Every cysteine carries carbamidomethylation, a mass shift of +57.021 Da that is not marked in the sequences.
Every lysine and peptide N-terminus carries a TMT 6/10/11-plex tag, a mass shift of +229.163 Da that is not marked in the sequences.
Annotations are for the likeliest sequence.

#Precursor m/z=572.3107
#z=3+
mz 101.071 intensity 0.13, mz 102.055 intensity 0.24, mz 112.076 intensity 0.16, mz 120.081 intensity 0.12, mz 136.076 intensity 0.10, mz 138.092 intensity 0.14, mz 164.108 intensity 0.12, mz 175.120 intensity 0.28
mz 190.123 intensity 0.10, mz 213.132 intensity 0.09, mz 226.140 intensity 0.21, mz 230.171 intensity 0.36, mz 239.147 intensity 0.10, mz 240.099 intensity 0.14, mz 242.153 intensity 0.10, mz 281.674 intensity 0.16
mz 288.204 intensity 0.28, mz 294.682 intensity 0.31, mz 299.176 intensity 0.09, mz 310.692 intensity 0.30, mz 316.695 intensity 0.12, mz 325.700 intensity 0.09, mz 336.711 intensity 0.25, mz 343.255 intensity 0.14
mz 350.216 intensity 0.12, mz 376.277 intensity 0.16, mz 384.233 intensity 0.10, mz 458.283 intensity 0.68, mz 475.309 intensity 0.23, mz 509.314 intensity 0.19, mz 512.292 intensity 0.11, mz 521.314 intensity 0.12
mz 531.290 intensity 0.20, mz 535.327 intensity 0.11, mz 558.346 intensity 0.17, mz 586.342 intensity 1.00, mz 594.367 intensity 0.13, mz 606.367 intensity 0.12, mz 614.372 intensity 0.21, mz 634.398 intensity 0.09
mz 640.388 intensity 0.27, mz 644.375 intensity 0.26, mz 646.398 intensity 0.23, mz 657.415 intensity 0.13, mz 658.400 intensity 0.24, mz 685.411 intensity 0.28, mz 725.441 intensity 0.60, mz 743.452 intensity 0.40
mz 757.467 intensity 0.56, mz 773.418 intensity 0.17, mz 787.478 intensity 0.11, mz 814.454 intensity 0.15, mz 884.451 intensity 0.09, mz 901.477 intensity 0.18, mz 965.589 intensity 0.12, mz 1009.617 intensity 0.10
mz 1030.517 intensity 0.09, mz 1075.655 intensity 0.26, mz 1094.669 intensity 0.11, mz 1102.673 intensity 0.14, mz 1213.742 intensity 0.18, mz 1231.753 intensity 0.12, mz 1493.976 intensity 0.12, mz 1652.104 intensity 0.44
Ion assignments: b3 = 586.342; b2 = 458.283; whole tag = 230.171; y1 = 175.120; y2 = 288.204; b4 = 685.411; y5 = 644.375; imm E = 102.055; y4 = 531.290; y7 = 901.477; a3 = 558.346; y6 = 773.418; b5 = 814.454; b1 = 343.255; a4 = 657.415; imm Q = 101.071; y7-NH3 = 884.451; y8 = 1030.517
Best match: LDQVEQELNELR (confidence 99%)
Modifications: only the fixed ones | Theoretical neutral mass: 1713.9100 Da | Intensity explained: 36% | Bond coverage: 10 of 11 | Source protein: Structural maintenance of chromosomes protein 3 (SMC3, Q9UQE7) | Precursor neutral mass: 1713.910 Da

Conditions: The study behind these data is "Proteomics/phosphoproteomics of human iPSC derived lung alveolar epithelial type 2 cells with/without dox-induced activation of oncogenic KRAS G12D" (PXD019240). The sample is from Homo sapiens. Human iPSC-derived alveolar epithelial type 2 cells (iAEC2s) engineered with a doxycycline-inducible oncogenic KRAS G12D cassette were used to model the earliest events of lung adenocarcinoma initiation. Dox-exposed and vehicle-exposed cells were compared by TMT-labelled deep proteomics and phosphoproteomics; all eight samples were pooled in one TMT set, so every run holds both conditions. The sample: strain: iPSC line with NKX2-1 GFP and SFTPC tdTomato reporters; material: iPSC-derived alveolar epithelial type 2 cells; genotype: doxycycline-inducible KRAS G12D in AAVS1; extract: whole proteome; tmt mix: doxycycline vs vehicle. The peptides result from digestion with trypsin. Instrument | Q Exactive HF-X. The peak lists were processed by MaxQuant, which moves fragments of known charge to their 1+ m/z.